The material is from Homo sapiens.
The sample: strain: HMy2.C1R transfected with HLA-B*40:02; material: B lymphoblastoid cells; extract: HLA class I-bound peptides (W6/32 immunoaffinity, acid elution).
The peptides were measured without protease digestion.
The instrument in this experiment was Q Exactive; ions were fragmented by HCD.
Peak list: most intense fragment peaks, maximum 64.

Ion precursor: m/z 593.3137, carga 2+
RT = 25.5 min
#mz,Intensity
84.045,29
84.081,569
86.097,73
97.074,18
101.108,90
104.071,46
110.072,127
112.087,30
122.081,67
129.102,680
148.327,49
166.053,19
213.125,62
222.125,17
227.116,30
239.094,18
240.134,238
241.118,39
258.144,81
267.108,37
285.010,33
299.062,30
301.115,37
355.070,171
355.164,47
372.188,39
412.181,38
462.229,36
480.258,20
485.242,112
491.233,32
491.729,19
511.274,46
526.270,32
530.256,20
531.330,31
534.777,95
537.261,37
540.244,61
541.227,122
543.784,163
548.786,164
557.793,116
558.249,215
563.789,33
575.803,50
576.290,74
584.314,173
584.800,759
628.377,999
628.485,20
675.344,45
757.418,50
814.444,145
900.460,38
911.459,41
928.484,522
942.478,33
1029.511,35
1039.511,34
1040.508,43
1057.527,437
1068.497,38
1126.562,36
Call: KENGEPGTRVV, probability 0.99
Mods: none
Elemental formula: C49H84N16O18
Precursor error: -1.8 ppm
Bonds covered: 8 of 10
Source protein: Securin (PTTG1, O95997)
Neutral mass: 1184.613 Da
Peak assignments: 84.045 [immonium E-18], 84.081 [immonium K-17], 101.108 [a1], 112.087 [immonium R-17], 240.134 [b2-18], 241.118 [b2-17], 258.144 [b2], 301.115 [ENG internal], 355.164 [b3-17], 372.188 [b3], 412.181 [b4-17], 485.242 [b9^2], 526.270 [b10-17^2], 530.256 [a5], 531.330 [y5], 534.777 [b10^2], 540.244 [b5-18], 541.227 [b5-17], 558.249 [b5], 584.314 [prec-18^2], 584.800 [prec-17^2], 628.377 [y6], 757.418 [y7], 814.444 [y8], 911.459 [y9-17], 928.484 [y9], 1039.511 [y10-18], 1040.508 [y10-17], 1057.527 [y10]